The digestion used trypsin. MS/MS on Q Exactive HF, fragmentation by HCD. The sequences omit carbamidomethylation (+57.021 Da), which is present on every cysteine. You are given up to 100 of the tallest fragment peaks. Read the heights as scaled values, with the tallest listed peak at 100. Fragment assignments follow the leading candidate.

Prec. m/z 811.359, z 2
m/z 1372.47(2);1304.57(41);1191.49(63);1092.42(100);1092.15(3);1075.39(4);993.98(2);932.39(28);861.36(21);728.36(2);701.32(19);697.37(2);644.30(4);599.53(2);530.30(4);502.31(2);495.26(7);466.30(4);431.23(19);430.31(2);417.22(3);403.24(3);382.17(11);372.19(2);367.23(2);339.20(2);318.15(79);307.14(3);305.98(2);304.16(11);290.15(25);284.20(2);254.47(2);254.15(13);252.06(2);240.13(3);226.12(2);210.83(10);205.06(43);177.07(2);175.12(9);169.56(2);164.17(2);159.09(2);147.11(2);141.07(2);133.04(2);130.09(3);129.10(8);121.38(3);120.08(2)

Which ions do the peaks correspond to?
175.12: y1+
304.16: y2+
644.30: y5+
701.32: y6+
861.36: y7+
932.39: y8+
1092.42: y9+
1191.49: y10+
1304.57: y11+
205.06: b2+
318.15: b3+
431.23: b4+
530.30: b5+
1075.39: y9-NH3+
141.07: b2-CH4SO+
254.15: b3-CH4SO+
466.30: b5-CH4SO+
697.37: b7-CH4SO+
177.07: a2+
290.15: a3+
403.24: a4+
502.31: a5+
284.20: int(GLL)
133.04: C(cam) immonium

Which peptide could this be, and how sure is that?
M(+15.99)GLLVCACGPNEER (confident, 99%)

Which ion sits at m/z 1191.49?
Ion: y10+. m/z: 1191.49. Corresponds to the last 10 residues (VCACGPNEER), charge 1+.

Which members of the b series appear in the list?
b2, b3, b4 and b5.

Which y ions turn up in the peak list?
y1, y2, y5, y6, y7, y8, y9, y10 and y11.